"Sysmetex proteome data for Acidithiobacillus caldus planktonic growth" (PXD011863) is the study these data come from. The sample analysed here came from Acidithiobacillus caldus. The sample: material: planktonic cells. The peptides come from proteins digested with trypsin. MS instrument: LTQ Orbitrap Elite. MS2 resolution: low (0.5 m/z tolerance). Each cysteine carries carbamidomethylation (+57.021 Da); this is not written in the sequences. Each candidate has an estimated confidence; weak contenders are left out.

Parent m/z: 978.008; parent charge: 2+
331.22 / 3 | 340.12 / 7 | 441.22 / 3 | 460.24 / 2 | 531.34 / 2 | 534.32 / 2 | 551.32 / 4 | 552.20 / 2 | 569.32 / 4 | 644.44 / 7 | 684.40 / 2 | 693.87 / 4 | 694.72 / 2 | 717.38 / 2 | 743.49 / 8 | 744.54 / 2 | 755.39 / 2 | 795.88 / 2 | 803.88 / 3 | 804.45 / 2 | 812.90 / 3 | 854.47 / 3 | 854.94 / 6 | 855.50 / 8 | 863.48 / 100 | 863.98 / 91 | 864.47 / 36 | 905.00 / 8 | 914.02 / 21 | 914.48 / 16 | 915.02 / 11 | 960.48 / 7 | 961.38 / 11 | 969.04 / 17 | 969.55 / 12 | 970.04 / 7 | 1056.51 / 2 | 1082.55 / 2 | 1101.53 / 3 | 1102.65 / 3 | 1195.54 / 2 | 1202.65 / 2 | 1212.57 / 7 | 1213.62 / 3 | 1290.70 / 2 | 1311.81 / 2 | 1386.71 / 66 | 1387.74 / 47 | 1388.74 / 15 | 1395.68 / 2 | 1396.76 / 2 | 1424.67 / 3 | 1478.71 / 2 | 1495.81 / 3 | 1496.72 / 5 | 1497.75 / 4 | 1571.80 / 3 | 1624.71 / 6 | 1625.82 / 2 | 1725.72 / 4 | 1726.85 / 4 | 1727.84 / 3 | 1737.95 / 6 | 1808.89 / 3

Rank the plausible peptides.
KTPGGQPSTNEDVLAELAK
Match probability: 99%

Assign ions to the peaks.
863.48 → y(17)++
1386.71 → y(13)
1387.74 → y(13) isotope
914.02 → y(18)++
969.04 → precursor-H2O++
743.49 → y(7)
644.44 → y(6)
1212.57 → b(12)
1624.71 → b(16)
1737.95 → b(17)
1496.72 → y(14)-H2O
693.87 → y(13)++
569.32 → b(6)
331.22 → y(3)
1101.53 → y(10)
1424.67 → b(14)
854.47 → b(9)
1571.80 → y(15)
441.22 → b(5)
1495.81 → b(15)
1102.65 → y(10) isotope
1213.62 → b(12) isotope
812.90 → b(16)++
1625.82 → b(16) isotope
1396.76 → a(14)
1195.54 → b(12)-NH3
744.54 → y(7) isotope
531.34 → y(5)
1202.65 → y(11)
460.24 → y(4)
1478.71 → b(15)-NH3

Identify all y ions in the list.
y3, y4, y5, y6, y7, y10, y11, y13, y15, y17 and y18.

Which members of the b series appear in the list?
b5, b6, b9, b12, b14, b15, b16 and b17.